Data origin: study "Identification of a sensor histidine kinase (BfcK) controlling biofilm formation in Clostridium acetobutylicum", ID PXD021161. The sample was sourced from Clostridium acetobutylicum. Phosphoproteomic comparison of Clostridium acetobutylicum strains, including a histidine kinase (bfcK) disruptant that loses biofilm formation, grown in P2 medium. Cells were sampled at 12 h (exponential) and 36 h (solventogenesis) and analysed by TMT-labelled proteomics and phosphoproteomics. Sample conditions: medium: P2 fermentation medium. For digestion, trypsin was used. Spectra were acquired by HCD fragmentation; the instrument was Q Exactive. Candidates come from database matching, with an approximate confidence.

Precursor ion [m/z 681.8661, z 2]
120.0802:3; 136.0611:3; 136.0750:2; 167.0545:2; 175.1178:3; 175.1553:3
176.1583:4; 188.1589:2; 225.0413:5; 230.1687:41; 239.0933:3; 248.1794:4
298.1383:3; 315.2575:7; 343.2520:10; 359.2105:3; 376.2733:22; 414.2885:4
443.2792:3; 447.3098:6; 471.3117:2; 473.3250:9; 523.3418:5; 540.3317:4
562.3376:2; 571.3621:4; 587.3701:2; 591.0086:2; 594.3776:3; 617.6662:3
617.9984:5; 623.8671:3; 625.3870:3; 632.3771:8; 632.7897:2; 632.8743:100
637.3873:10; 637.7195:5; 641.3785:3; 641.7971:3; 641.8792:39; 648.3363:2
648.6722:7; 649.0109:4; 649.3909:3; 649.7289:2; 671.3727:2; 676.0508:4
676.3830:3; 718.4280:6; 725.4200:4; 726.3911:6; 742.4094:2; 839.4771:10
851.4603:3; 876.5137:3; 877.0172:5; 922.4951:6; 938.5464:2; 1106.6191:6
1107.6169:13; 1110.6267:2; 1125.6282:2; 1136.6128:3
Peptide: (tmt)-IAGS(ph)MAFK(tmt)
P(correct): 99%
Theoretical neutral mass: 1361.7184 Da
Backbone bonds with an ion: 7 of 7
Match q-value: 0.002
Source protein: Elongation factor G (fusA, Q97EH4)
Residues the ladder does not order: none
Explained peaks: y1 at 376.27, y2 at 523.34, y3 at 594.38, y4 at 725.42, b1 at 343.25, b2 at 414.29, b3 at 471.31, y6-98 at 851.46, y7-98 at 922.50, b4-98 at 540.33, b5-98 at 671.37, b6-98 at 742.41, a1 at 315.26, precursor-98^2 at 632.87, immonium F at 120.08, intact tag at 230.17